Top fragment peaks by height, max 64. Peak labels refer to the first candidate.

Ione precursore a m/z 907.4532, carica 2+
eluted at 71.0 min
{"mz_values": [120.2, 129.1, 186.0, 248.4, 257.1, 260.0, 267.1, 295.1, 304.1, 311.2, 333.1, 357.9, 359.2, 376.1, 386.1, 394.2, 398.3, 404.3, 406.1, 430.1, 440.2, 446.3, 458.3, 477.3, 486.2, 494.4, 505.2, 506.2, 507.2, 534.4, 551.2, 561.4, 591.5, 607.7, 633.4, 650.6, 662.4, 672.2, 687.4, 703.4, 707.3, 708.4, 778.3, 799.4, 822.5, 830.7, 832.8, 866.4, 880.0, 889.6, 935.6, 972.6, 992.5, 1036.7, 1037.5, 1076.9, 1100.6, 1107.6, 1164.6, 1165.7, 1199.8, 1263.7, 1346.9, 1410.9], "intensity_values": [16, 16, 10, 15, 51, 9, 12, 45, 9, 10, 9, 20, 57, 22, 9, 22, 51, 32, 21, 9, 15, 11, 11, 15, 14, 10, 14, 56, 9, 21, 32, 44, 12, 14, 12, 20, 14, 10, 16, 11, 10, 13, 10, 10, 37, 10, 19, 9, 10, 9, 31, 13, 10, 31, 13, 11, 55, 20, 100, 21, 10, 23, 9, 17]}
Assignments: 398.3 = y4, 561.4 = y5, 708.4 = y6, 822.5 = y7, 935.6 = y8, 1036.7 = y9, 1107.6 = y10, 1164.6 = y11, 1263.7 = y12, 1410.9 = y13, 129.1 = b2, 257.1 = b3, 404.3 = b4, 551.2 = b5, 650.6 = b6, 707.3 = b7, 778.3 = b8, 992.5 = b10, 386.1 = b4-H2O, 534.4 = b5-NH3, 633.4 = b6-NH3, 376.1 = a4, 120.2 = imm. F, 1037.5 = y9 13C, 1165.7 = y11 13C
Top hit: AGQFFVGATLNM(+15.99)YPGPK
Assignment confidence: 99%
PTMs: oxidation on M12
Formula: C84H124N20O23S
Calculated monoisotopic mass: 1812.8869 Da
Backbone bonds with an ion: 12 of 16
Precursor neutral mass: 1812.892 Da
Order taken from the database: A1-G2, P14-K17

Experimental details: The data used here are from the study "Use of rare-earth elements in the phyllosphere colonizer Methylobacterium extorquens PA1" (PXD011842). Organism: Methylorubrum extorquens PA1. Peptides were generated by digestion with trypsin. MS/MS on Orbitrap Fusion, fragmentation by HCD. Fragments were measured at unit resolution, so match them within 0.5 m/z.